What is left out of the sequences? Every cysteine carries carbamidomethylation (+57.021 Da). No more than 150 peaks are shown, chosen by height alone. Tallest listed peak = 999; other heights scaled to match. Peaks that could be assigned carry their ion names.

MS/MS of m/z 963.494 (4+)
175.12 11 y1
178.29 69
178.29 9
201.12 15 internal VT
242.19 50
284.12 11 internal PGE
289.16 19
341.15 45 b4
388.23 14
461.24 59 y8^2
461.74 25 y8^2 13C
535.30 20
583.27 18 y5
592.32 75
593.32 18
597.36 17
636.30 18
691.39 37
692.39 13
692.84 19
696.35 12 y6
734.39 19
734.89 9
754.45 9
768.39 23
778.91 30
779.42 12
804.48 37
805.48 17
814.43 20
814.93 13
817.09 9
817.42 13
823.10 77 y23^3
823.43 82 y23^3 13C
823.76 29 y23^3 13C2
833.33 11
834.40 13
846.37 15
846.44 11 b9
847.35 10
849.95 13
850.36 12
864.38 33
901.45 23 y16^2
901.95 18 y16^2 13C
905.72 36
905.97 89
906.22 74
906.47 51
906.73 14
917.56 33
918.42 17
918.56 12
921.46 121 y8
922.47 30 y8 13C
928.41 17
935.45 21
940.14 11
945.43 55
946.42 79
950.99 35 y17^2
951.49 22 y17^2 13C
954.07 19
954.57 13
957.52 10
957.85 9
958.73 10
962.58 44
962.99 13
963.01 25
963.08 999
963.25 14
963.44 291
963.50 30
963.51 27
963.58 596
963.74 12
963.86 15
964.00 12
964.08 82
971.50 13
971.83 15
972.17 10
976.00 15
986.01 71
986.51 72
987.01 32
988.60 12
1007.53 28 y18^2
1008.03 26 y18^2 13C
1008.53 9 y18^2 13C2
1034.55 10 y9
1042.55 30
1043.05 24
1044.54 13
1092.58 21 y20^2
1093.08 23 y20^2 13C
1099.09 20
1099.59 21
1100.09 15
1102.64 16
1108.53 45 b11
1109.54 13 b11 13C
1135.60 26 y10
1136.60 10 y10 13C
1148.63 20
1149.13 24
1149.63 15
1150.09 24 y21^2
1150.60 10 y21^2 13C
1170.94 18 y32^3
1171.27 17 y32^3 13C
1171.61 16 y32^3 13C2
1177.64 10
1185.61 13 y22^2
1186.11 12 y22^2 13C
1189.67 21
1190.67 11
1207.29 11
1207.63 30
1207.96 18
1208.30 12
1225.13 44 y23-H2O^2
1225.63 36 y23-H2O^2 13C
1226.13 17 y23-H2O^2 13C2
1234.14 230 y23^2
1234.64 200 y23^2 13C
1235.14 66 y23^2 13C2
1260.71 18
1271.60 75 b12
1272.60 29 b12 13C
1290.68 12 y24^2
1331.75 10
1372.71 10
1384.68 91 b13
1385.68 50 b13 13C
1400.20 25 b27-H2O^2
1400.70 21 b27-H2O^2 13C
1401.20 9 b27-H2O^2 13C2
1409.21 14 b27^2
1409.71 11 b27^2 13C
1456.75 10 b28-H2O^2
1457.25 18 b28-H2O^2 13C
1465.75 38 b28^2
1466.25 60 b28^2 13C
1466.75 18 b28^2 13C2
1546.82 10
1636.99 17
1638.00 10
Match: GPGEPPPTLFDYLPADGLLVVDESHVTIPQIGGMYR, probability 98%
Formula: C176H268N42O53S
Theoretical neutral mass: 3849.9288 Da
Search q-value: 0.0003
From protein: UvrABC system protein B (uvrB, P0A8F9)
Protein's organism: Escherichia coli

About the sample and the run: The sample analysed here came from Escherichia coli. Sample conditions: fraction: peptide SEC fraction 5. Protease for the digest: trypsin. Spectra from Orbitrap Fusion Lumos, fragmentation method HCD.